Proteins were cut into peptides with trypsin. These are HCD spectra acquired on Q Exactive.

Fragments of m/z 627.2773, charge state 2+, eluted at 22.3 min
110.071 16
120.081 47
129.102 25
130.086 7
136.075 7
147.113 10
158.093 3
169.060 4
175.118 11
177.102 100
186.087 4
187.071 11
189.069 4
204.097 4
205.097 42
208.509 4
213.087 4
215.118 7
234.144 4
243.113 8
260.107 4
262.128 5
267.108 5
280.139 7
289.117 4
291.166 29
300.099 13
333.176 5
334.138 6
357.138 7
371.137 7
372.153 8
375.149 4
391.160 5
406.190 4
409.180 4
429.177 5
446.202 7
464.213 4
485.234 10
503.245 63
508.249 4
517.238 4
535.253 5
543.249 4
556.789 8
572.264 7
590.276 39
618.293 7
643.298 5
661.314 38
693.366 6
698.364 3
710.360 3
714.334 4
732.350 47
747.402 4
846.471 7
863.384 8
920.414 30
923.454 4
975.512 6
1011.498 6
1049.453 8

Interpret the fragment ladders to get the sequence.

Given a precursor m/z of 627.2773 and a charge of 2+, the neutral mass equals 1252.540 Da.

Reading the y ions from the C-terminus, with water plus a proton (19.018) as the start:
y1 147.113: +128.095 = K
y2 234.144: +87.031 = S
y3 291.166: +57.022 = G
y4 406.190: +115.024 = D
y5 503.245: +97.055 = P
y6 590.276: +87.031 = S
y7 661.314: +71.038 = A
y8 732.350: +71.036 = A
y9 863.384: +131.034 = M
y10 920.414: +57.030 = G
y11 1049.453: +129.039 = E
What remains between the final y ion and the whole peptide (MH+)? 204.09 = possibly F + G (order not shown)

For the b series, read from the N-terminus and start from a proton (1.007):
b2 205.097: +204.090 = possibly F + G (order not shown)
b3 334.138: +129.041 = E
b4 391.160: +57.022 = G

Combined: [204.090]EGMAASPDGSK. These steps give only the mass of each gap.

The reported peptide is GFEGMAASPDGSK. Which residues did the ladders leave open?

GF accounts for the 204.090 gap (calc. 204.090).
Total: 1252.539 Da calculated, 1252.540 Da from the precursor.

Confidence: almost certain
Peak assignments: y1 +K 147.113, y2 +S 234.144, y3 +G 291.166, y4 +D 406.190, y5 +P 503.245, y6 +S 590.276, y7 +A 661.314, y8 +A 732.350, y9 +M 863.384, y10 +G 920.414, y11 +E 1049.453, b2 +GF 205.097, b3 +E 334.138, b4 +G 391.160, y1-H2O 129.102, y1-NH3 130.086, y5-H2O 485.234, y6-H2O 572.264, y7-H2O 643.298, y8-H2O 714.334, a2 177.102, internal-EG-H2O 169.060, internal-EG 187.071, internal-GM 189.069, internal-PD 213.087, internal-GMA 260.107, internal-SPDG 357.138, F immonium 120.081